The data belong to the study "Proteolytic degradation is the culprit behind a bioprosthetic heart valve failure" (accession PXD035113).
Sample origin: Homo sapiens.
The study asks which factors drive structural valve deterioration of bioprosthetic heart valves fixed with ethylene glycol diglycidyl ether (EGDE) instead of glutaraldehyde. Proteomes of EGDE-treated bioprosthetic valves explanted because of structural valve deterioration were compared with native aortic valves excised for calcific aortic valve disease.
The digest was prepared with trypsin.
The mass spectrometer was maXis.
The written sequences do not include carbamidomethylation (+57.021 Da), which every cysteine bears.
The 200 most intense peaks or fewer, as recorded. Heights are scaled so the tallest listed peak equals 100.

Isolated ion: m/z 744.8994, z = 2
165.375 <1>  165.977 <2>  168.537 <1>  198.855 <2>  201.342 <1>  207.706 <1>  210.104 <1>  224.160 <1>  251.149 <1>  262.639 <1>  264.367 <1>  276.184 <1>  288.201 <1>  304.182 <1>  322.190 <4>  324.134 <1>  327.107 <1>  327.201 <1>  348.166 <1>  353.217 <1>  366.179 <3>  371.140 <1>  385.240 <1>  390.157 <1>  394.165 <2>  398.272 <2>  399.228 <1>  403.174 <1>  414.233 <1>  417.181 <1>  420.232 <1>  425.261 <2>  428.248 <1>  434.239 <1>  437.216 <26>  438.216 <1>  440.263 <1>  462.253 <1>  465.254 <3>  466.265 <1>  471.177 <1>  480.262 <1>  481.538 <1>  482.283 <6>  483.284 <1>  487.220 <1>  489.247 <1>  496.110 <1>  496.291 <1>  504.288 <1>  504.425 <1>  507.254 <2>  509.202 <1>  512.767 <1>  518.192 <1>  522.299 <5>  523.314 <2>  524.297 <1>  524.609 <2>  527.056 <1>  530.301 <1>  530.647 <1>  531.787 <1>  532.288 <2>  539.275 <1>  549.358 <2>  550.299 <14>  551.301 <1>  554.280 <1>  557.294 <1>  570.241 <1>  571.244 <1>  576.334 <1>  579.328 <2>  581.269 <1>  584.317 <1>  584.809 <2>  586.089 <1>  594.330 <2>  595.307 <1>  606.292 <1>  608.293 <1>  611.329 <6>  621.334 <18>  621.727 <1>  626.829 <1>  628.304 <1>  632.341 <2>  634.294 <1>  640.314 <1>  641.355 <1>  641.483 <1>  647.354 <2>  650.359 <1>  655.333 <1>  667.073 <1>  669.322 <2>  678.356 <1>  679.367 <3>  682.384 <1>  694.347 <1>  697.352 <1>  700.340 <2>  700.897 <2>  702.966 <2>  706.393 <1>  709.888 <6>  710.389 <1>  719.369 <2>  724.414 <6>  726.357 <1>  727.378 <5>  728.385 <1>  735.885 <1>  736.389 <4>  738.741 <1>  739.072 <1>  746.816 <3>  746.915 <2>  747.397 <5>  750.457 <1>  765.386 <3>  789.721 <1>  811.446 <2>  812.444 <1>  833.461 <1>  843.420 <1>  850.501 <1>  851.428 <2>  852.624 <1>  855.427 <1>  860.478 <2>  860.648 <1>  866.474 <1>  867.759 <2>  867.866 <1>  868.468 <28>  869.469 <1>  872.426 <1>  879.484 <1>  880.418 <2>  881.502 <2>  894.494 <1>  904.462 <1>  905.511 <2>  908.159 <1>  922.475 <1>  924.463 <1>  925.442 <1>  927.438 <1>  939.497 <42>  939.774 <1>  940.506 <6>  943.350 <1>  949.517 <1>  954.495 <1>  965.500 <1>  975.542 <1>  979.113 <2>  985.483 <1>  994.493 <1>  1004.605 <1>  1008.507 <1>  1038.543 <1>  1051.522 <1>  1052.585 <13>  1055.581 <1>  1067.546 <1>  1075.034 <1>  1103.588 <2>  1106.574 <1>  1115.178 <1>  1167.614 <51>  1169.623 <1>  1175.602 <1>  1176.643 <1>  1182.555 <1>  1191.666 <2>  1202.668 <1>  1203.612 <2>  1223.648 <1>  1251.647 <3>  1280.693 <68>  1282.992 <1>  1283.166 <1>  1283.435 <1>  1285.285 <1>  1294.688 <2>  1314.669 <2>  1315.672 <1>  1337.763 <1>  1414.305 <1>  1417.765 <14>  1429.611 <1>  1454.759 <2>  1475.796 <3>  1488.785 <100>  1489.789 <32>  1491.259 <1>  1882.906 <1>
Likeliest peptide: AHLDIAGSLEGHLR (99%)
Modifications: none | Molecular formula: C64H105N21O20 | Calculated monoisotopic mass: 1487.7845 Da | Mass error: -0.2 ppm | Intensity explained: 73% | Bond coverage: 13 of 13 | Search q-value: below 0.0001 | Protein's organism: Homo sapiens | Precursor neutral mass: 1487.784 Da | Residues the ladder does not order: none
Assignments:
- 251.149: int. HL
- 288.201: y2
- 304.182: b3-H2O
- 322.190: b3
- 366.179: int. HLD
- 425.261: y3
- 437.216: b4
- 438.216: b4 M+1
- 465.254: y4-NH3
- 482.283: y4
- 483.284: y4 M+1
- 532.288: b5-H2O
- 550.299: b5
- 551.301: b5 M+1
- 584.317: y11(2+)
- 611.329: y5
- 621.334: b6
- 632.341: y12-NH3(2+)
- 650.359: a7
- 678.356: b7
- 706.393: y6-H2O
- 724.414: y6
- 735.885: prec-H2O(2+)
- 736.389: prec-NH3(2+)
- 765.386: b8
- 811.446: y7
- 812.444: y7 M+1
- 851.428: y8-NH3
- 860.478: b9-H2O
- 868.468: y8
- 869.469: y8 M+1
- 922.475: y9-NH3
- 939.497: y9
- 940.506: y9 M+1
- 1052.585: y10
- 1167.614: y11
- 1280.693: y12
- 1314.669: b13
- 1315.672: b13 M+1
- 1417.765: y13
- 1488.785: prec
- 1489.789: prec M+1